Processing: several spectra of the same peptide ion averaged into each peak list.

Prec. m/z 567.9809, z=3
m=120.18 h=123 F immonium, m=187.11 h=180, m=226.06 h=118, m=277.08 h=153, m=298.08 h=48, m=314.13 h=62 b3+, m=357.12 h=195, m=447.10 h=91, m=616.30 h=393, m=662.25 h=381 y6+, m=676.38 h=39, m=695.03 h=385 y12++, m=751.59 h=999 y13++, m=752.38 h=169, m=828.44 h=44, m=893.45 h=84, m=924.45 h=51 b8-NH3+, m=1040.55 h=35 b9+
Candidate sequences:
#1 AELLRPFNVTDTLGR: low, 60%

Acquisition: Sampled organism(s): Zea mays. Note that fragmentation was by HCD. Low-resolution MS/MS; allow 0.5 m/z on fragment masses.